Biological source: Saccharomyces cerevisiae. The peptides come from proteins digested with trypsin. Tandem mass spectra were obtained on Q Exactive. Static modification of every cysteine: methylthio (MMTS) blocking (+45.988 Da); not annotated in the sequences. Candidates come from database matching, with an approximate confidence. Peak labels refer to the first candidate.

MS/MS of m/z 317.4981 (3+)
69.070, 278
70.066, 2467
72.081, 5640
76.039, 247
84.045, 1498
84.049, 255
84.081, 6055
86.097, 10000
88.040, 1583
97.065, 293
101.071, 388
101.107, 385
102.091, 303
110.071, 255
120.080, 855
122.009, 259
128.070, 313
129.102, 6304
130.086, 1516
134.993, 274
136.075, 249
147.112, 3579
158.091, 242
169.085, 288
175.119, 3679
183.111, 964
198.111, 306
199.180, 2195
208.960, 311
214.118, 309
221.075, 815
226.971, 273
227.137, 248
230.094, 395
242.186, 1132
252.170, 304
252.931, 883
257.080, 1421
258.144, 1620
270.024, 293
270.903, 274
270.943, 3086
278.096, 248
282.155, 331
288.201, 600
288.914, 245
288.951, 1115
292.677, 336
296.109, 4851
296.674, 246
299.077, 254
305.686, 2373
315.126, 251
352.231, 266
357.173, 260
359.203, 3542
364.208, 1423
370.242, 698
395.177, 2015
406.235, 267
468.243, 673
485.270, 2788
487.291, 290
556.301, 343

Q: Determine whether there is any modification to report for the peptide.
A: No, none.

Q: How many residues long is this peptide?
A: Length: 8 residues.

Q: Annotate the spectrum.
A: 147.112: y1, 296.109: y2, 395.177: y3, 242.186: b2, 370.242: b3, 485.270: b4, 129.102: y1-H2O, 130.086: y1-NH3, 278.096: y2-H2O, 352.231: b3-H2O, 468.243: b4-NH3, 101.107: a1, 315.126: internal QDA, 357.173: internal LQD, 72.081: imm(V), 84.045: imm(Q-NH3), 84.081: imm(K-NH3), 86.097: imm(L/I), 88.040: imm(D), 101.071: imm(Q)

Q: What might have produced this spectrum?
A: KLQDAVCK
How sure: 0.99